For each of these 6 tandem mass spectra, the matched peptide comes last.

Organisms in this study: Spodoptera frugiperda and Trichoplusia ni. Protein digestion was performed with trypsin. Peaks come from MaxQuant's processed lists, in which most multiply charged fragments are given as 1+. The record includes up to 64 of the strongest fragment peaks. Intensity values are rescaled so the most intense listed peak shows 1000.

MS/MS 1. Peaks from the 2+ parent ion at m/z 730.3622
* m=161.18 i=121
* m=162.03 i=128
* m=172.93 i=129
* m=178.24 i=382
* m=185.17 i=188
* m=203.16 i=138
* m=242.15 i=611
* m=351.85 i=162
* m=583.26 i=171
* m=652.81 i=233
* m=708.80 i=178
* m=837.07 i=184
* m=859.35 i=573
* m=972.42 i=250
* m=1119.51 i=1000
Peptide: AGLVFIYDMTDSK
Chance of being right: 90%
Theoretical neutral mass: 1458.7065 Da
Precursor error: +2.3 ppm
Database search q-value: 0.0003
Observed mass: 1458.710 Da
Peak labels:
* m=161.18 i=121 unassigned
* m=162.03 i=128 unassigned
* m=172.93 i=129 unassigned
* m=178.24 i=382 unassigned
* m=185.17 i=188 unassigned
* m=203.16 i=138 unassigned
* m=242.15 i=611 b3+
* m=351.85 i=162 unassigned
* m=583.26 i=171 unassigned
* m=652.81 i=233 unassigned
* m=708.80 i=178 unassigned
* m=837.07 i=184 unassigned
* m=859.35 i=573 y7+
* m=972.42 i=250 y8+
* m=1119.51 i=1000 y9+

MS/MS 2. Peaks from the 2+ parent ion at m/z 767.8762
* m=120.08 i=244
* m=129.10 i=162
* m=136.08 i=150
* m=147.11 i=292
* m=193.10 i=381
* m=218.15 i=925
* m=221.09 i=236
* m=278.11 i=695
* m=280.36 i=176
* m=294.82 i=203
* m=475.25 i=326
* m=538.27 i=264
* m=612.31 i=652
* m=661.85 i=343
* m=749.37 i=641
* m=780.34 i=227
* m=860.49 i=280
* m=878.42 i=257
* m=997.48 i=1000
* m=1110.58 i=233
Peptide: GYGFLTFHHAADAK
Chance of being right: 99%
Theoretical neutral mass: 1533.7365 Da
Precursor error: +0.9 ppm
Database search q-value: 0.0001
Observed mass: 1533.738 Da
Peak labels:
* m=120.08 i=244 F immonium
* m=129.10 i=162 y1-H2O+
* m=136.08 i=150 Y immonium
* m=147.11 i=292 y1+
* m=193.10 i=381 a2+
* m=218.15 i=925 y2+
* m=221.09 i=236 b2+
* m=278.11 i=695 b3+
* m=280.36 i=176 unassigned
* m=294.82 i=203 unassigned
* m=475.25 i=326 y5+
* m=538.27 i=264 b5+
* m=612.31 i=652 y6+
* m=661.85 i=343 unassigned
* m=749.37 i=641 y7+
* m=780.34 i=227 unassigned
* m=860.49 i=280 unassigned
* m=878.42 i=257 y8-H2O+
* m=997.48 i=1000 y9+
* m=1110.58 i=233 y10+

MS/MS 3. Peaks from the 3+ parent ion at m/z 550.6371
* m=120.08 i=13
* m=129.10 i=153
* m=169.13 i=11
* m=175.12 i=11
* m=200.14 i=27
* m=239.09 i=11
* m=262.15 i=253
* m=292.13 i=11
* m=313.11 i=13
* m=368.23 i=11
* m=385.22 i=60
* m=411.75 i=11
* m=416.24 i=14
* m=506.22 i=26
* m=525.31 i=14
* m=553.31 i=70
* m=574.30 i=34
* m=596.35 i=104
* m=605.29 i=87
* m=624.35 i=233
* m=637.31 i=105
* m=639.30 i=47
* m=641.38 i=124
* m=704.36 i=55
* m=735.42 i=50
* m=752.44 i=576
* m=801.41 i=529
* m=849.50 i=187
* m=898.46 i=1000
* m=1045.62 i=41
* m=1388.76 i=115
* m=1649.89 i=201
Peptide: RVEPAAKPPVVEDSR
Chance of being right: 99%
Theoretical neutral mass: 1648.8897 Da
Precursor error: -0.1 ppm
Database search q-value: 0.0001
Observed mass: 1648.889 Da
Peak labels:
* m=120.08 i=13 b2-NH3++
* m=129.10 i=153 unassigned
* m=169.13 i=11 unassigned
* m=175.12 i=11 y1+
* m=200.14 i=27 int AK
* m=239.09 i=11 unassigned
* m=262.15 i=253 y2+
* m=292.13 i=11 unassigned
* m=313.11 i=13 unassigned
* m=368.23 i=11 int PAAK
* m=385.22 i=60 b3+
* m=411.75 i=11 unassigned
* m=416.24 i=14 b8-H2O++
* m=506.22 i=26 y4+
* m=525.31 i=14 a5+
* m=553.31 i=70 b5+
* m=574.30 i=34 unassigned
* m=596.35 i=104 a6+
* m=605.29 i=87 y5+
* m=624.35 i=233 b6+
* m=637.31 i=105 unassigned
* m=639.30 i=47 unassigned
* m=641.38 i=124 unassigned
* m=704.36 i=55 y6+
* m=735.42 i=50 b7-NH3+
* m=752.44 i=576 b7+
* m=801.41 i=529 y7+
* m=849.50 i=187 b8+
* m=898.46 i=1000 y8+
* m=1045.62 i=41 b10+
* m=1388.76 i=115 b13+
* m=1649.89 i=201 parent+

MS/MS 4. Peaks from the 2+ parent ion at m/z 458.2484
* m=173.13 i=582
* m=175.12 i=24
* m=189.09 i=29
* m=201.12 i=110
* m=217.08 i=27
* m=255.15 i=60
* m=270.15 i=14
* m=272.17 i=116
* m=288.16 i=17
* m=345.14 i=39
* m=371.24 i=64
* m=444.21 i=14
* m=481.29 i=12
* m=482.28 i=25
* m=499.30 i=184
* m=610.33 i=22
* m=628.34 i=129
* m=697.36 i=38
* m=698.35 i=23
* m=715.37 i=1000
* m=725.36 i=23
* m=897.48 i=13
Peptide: SLSEQVPR
Chance of being right: 99%
Theoretical neutral mass: 914.4821 Da
Precursor error: +0.1 ppm
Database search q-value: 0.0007
Observed mass: 914.482 Da
Peak labels:
* m=173.13 i=582 a2+
* m=175.12 i=24 y1+
* m=189.09 i=29 int SE-CO
* m=201.12 i=110 b2+
* m=217.08 i=27 int SE
* m=255.15 i=60 y2-NH3+
* m=270.15 i=14 b3-H2O+
* m=272.17 i=116 y2+
* m=288.16 i=17 b3+
* m=345.14 i=39 int SEQ
* m=371.24 i=64 y3+
* m=444.21 i=14 int SEQV
* m=481.29 i=12 y4-H2O+
* m=482.28 i=25 y4-NH3+
* m=499.30 i=184 y4+
* m=610.33 i=22 y5-H2O+
* m=628.34 i=129 y5+
* m=697.36 i=38 y6-H2O+
* m=698.35 i=23 y6-NH3+
* m=715.37 i=1000 y6+
* m=725.36 i=23 unassigned
* m=897.48 i=13 unassigned

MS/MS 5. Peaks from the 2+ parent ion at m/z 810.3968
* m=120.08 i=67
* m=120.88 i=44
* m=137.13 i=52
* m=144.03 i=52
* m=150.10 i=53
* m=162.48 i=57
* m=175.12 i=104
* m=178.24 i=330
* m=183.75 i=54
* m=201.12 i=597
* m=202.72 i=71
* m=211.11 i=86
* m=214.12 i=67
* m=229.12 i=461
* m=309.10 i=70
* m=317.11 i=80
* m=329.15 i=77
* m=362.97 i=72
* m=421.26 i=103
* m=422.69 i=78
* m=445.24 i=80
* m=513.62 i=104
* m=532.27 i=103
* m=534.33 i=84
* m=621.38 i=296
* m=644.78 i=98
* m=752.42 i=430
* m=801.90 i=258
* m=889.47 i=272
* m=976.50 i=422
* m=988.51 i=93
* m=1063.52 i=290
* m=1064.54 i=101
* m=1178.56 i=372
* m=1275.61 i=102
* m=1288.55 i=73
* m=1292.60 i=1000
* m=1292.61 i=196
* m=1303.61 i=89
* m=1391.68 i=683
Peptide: EVVNDSSHMSLFVR
Chance of being right: 99%
Theoretical neutral mass: 1618.7773 Da
Precursor error: +1.1 ppm
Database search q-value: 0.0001
Observed mass: 1618.779 Da
Peak labels:
* m=120.08 i=67 F immonium
* m=120.88 i=44 unassigned
* m=137.13 i=52 unassigned
* m=144.03 i=52 unassigned
* m=150.10 i=53 unassigned
* m=162.48 i=57 unassigned
* m=175.12 i=104 y1+
* m=178.24 i=330 unassigned
* m=183.75 i=54 unassigned
* m=201.12 i=597 a2+
* m=202.72 i=71 unassigned
* m=211.11 i=86 b2-H2O+
* m=214.12 i=67 int VN
* m=229.12 i=461 b2+
* m=309.10 i=70 unassigned
* m=317.11 i=80 unassigned
* m=329.15 i=77 int VND
* m=362.97 i=72 unassigned
* m=421.26 i=103 y3+
* m=422.69 i=78 unassigned
* m=445.24 i=80 y7++
* m=513.62 i=104 unassigned
* m=532.27 i=103 y9++
* m=534.33 i=84 y4+
* m=621.38 i=296 y5+
* m=644.78 i=98 unassigned
* m=752.42 i=430 y6+
* m=801.90 i=258 parent-NH3++
* m=889.47 i=272 y7+
* m=976.50 i=422 y8+
* m=988.51 i=93 unassigned
* m=1063.52 i=290 y9+
* m=1064.54 i=101 unassigned
* m=1178.56 i=372 y10+
* m=1275.61 i=102 unassigned
* m=1288.55 i=73 unassigned
* m=1292.60 i=1000 y11+
* m=1292.61 i=196 unassigned
* m=1303.61 i=89 unassigned
* m=1391.68 i=683 y12+

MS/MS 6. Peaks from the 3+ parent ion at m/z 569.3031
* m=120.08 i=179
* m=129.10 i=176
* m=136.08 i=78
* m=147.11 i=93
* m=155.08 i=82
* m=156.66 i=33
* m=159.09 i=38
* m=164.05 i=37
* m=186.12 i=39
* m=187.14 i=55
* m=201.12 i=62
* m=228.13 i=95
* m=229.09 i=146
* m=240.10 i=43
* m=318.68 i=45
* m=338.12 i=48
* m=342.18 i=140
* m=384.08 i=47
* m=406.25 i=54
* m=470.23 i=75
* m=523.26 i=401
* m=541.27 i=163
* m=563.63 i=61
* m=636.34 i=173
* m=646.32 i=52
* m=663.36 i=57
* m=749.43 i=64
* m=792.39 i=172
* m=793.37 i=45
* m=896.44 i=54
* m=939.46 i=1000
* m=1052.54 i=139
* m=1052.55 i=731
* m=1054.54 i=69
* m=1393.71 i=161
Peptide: QAINNILFEQEMKK
Chance of being right: 99%
Theoretical neutral mass: 1704.8869 Da
Precursor error: +0.3 ppm
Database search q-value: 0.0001
Observed mass: 1704.887 Da
Peak labels:
* m=120.08 i=179 F immonium
* m=129.10 i=176 y1-H2O+
* m=136.08 i=78 unassigned
* m=147.11 i=93 y1+
* m=155.08 i=82 unassigned
* m=156.66 i=33 unassigned
* m=159.09 i=38 unassigned
* m=164.05 i=37 unassigned
* m=186.12 i=39 unassigned
* m=187.14 i=55 unassigned
* m=201.12 i=62 unassigned
* m=228.13 i=95 int IN
* m=229.09 i=146 int NN
* m=240.10 i=43 unassigned
* m=318.68 i=45 unassigned
* m=338.12 i=48 unassigned
* m=342.18 i=140 int INN
* m=384.08 i=47 unassigned
* m=406.25 i=54 y3+
* m=470.23 i=75 y7++
* m=523.26 i=401 b5-H2O+
* m=541.27 i=163 b5+
* m=563.63 i=61 parent-NH3+++
* m=636.34 i=173 unassigned
* m=646.32 i=52 y5-NH3+
* m=663.36 i=57 unassigned
* m=749.43 i=64 b7-H2O+
* m=792.39 i=172 y6+
* m=793.37 i=45 unassigned
* m=896.44 i=54 unassigned
* m=939.46 i=1000 y7+
* m=1052.54 i=139 y8+
* m=1052.55 i=731 unassigned
* m=1054.54 i=69 unassigned
* m=1393.71 i=161 y11+